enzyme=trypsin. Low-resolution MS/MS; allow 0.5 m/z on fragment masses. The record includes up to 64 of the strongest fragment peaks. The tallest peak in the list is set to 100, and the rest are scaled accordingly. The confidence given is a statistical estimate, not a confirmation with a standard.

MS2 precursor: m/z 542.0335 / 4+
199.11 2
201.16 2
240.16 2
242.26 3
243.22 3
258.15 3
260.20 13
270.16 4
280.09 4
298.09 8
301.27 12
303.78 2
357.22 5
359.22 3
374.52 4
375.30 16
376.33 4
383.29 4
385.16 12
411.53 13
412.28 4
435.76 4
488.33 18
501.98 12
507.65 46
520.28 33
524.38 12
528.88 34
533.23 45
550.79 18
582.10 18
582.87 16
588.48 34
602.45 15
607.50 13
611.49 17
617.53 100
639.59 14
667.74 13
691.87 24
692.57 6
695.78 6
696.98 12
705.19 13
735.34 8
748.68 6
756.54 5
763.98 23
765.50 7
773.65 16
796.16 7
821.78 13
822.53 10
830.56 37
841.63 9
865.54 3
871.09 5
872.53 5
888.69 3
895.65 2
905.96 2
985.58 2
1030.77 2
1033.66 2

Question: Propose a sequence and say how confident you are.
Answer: EWSLEKDDGKLVYNIDLK (99%)

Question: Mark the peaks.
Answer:
242.26  y2-H2O
260.20  y2
298.09  b2-H2O
357.22  y3-H2O
375.30  y3
376.33  y3 isotope
383.29  y6++
385.16  b3-H2O
488.33  y4
507.65  y13+++
550.79  y14+++
582.10  y10++
588.48  y15+++
602.45  y5
617.53  y16+++
639.59  y11++
691.87  b12-H2O++
696.98  y12++
765.50  y6
773.65  b13-H2O++
830.56  b14-H2O++

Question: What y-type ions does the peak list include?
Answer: y2, y3, y4, y5, y6, y10, y11, y12, y13, y14, y15 and y16.

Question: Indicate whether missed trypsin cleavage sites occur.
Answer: Count: 2. Location: after K6 and K10.

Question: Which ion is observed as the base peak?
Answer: m/z 617.53, ion y16+++, the last 16 residues (SLEKDDGKLVYNIDLK), charge 3+.

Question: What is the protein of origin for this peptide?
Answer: Uncharacterized protein (NWMN_0364, A0A0H3K685), residues 149 to 166.